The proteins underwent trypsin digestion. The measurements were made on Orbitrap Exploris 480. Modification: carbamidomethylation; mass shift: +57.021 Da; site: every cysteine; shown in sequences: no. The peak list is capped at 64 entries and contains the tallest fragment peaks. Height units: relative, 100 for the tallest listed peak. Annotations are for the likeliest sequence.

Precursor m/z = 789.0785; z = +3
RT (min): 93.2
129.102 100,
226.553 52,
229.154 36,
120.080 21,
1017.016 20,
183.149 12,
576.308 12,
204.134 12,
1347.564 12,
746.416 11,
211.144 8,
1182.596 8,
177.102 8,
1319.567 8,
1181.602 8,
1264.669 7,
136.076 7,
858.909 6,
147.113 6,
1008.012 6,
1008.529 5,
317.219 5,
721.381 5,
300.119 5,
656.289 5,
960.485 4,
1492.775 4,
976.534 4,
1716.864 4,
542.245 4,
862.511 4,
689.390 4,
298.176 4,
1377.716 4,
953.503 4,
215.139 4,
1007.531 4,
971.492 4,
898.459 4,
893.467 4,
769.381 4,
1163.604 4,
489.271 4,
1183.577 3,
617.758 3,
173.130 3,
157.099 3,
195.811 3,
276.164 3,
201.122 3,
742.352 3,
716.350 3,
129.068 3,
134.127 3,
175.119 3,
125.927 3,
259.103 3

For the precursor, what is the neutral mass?
Neutral mass = 3 × (m/z − 1.00728) = 2364.214 Da.

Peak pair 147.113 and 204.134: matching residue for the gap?
A difference of 57.021 is observed; it matches glycine (G), residue mass 57.021.

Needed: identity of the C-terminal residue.
K = lysine.

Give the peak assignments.
- Imm-F, 120.080
- y1-H2O, 129.102
- y1, 147.113
- a2, 177.102
- y2, 204.134
- internal PSD, 300.119
- y3, 317.219
- y8++, 489.271
- internal PSDLE, 542.245
- internal PSDLEN, 656.289
- y11++, 689.390
- y12++, 746.416
- y7, 862.511
- b16++, 960.485
- y17-H2O++, 1008.012
- y17++, 1017.016
- y9, 1163.604
- y10, 1264.669
- y14-NH3, 1716.864

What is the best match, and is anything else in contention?
GFKPSDLENITWDRFIEIGK [very strong]